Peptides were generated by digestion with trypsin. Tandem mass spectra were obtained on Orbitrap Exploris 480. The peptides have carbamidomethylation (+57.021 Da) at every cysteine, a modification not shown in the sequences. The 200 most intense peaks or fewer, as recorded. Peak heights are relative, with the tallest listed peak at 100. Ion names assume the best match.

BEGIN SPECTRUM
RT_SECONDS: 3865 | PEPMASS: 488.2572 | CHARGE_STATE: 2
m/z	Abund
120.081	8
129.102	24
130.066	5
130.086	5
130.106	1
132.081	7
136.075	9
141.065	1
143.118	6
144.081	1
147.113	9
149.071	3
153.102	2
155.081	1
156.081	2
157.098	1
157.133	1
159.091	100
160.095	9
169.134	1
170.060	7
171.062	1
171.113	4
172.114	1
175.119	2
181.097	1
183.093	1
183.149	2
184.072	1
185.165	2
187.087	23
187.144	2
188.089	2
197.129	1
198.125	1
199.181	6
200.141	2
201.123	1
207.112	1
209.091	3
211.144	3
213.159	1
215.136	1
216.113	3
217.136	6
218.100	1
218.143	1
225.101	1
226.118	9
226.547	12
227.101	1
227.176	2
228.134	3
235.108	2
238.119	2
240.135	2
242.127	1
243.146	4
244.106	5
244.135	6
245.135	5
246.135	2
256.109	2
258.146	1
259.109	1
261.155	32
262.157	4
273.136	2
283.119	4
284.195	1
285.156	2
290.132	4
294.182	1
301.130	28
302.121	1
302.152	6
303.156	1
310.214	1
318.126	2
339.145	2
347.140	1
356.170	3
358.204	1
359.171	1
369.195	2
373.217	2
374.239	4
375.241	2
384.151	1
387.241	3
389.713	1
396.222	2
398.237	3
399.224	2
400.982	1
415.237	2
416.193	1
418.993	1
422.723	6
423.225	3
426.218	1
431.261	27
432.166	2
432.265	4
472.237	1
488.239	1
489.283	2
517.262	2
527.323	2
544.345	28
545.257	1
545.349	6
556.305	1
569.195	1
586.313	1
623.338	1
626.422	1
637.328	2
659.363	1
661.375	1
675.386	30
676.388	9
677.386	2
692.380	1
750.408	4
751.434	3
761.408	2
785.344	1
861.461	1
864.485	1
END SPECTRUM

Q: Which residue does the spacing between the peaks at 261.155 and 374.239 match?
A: The distance between the peaks is 113.084, which fits the residue mass of leucine or isoleucine (L/I), 113.084.

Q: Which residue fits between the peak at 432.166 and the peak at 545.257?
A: The spacing comes out at 113.091. That corresponds to leucine or isoleucine (L/I), residue mass 113.084.

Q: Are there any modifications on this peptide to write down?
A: No modification to report.

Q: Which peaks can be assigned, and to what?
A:
159.091 → W immonium
261.155 → y2
675.386 → y6
544.345 → y5
301.130 → b3
431.261 → y4
129.102 → y1-18
160.095 → W immonium isotope
676.388 → y6 isotope
147.113 → y1
545.349 → y5 isotope
422.723 → y7-17(2+)
143.118 → internal LG-28
302.152 → internal MLG
130.086 → y1-17
244.106 → internal GW
171.113 → internal LG
432.265 → y4 isotope
283.119 → b3-18
243.146 → y2-18
290.132 → internal WM-28
374.239 → y3
262.157 → y2 isotope
216.113 → internal GW-28
423.225 → y7-17(2+) isotope
228.134 → internal IN
398.237 → internal LGIN
415.237 → internal MLGI
677.386 → y6 2nd isotope
318.126 → internal WM
273.136 → a3
517.262 → a5
285.156 → internal GIN
527.323 → y5-17
432.166 → b4
375.241 → y3 isotope
200.141 → internal IN-28
284.195 → internal LGI
861.461 → y7
545.257 → b5
172.114 → internal LG isotope
130.106 → y1-18 isotope
303.156 → internal MLG isotope

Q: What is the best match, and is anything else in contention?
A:
#1 GGWMLGINK [99%]

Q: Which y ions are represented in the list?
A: y1, y2, y3, y4, y5, y6 and y7.

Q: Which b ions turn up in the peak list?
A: b3, b4 and b5.